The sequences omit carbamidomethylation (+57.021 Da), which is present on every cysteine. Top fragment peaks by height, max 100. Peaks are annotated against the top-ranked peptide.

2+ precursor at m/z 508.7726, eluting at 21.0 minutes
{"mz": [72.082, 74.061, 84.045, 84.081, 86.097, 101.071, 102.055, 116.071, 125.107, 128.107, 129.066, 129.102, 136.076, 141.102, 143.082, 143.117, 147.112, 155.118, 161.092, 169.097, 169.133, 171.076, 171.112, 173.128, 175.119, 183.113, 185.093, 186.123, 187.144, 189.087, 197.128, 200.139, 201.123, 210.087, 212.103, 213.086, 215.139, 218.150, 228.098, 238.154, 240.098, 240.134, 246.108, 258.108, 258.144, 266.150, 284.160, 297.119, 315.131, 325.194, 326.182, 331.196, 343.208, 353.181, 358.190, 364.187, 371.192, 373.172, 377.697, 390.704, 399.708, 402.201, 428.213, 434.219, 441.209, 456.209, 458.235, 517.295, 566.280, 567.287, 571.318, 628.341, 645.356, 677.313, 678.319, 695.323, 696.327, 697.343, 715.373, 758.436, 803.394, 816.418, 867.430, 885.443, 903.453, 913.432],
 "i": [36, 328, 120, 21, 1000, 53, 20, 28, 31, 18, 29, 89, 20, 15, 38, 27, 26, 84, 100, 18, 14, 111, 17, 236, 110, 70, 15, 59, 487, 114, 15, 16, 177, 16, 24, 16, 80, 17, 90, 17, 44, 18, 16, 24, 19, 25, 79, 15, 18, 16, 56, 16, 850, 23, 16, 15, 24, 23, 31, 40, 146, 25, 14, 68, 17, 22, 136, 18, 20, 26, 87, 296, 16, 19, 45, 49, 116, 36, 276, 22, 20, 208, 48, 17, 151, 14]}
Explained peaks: {"Imm-T": 74.061, "Imm-L/I": 86.097, "internal PA-28": 141.102, "internal GL-28": 143.117, "internal ST-28": 161.092, "internal PA": 169.097, "internal ST-18": 171.076, "internal GL": 171.112, "a2": 173.128, "y1": 175.119, "b2-18": 183.113, "internal DP-28": 185.093, "internal ST": 189.087, "b2": 201.123, "internal DP": 213.086, "internal TSG-18": 228.098, "internal SGL-18": 240.134, "internal TSG": 246.108, "internal SGL": 258.144, "b3-18": 284.160, "y3-17": 326.182, "y3": 343.208, "y7^2": 358.190, "b4-18": 371.192, "internal SGLD": 373.172, "y8-18^2": 399.708, "b5-18": 428.213, "y4-17": 441.209, "y4": 458.235, "y5": 571.318, "y6": 628.341, "y7": 715.373, "y8": 816.418, "y9-18": 885.443, "y9": 903.453}
Sequences that fit:
- LSTSGLDPAR (high)
PTMs: none
Chemical formula: C42H73N13O16
Precursor mass error: +0.8 ppm
Explained intensity: 69%
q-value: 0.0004
Measured neutral mass: 1015.531 Da
Residues the ladder does not order: P8-A9

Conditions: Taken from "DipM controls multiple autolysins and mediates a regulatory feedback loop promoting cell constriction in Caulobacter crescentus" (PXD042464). The sample was obtained from Caulobacter vibrioides. Peptides were generated by digestion with trypsin. The instrument in this experiment was Q Exactive Plus; ions were fragmented by HCD.